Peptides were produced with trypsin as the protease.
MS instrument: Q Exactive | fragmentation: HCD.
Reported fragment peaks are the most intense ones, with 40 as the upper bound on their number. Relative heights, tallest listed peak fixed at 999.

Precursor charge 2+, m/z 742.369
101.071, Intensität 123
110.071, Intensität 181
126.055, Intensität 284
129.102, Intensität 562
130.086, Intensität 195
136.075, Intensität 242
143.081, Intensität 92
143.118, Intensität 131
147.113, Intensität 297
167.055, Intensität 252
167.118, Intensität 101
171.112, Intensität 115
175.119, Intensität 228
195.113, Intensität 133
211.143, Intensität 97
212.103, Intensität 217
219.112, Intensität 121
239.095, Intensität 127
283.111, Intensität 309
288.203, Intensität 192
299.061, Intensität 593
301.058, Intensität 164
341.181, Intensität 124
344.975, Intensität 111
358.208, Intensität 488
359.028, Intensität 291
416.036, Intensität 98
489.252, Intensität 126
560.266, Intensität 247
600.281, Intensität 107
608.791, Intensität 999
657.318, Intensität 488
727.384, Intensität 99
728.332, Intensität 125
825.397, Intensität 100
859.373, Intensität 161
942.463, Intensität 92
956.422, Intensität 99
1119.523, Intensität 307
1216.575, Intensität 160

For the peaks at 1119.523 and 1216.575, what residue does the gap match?
The separation is 97.052, consistent with proline (P) at residue mass 97.053.

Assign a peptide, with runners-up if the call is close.
AVPPPNYQQMPNK [0.99]

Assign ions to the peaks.
608.79	y10(2+)
129.10	y1-H2O
358.21	y3
657.32	y11(2+)
1119.52	y9
147.11	y1
560.27	y9(2+)
136.08	Imm-Y
212.10	int(PN)
130.09	y1-NH3
1216.58	y10
195.11	int(PP)
143.12	a2
489.25	y4
728.33	y6-NH3
341.18	y3-NH3
101.07	Imm-Q
171.11	b2
600.28	y5-NH3
167.12	int(PP-CO)

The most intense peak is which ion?
The m/z 608.791 peak is y10(2+), meaning the last 10 residues (PPNYQQMPNK), charge 2+.

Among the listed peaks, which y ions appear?
y1, y3, y4, y9, y10 and y11.

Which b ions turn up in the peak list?
b2.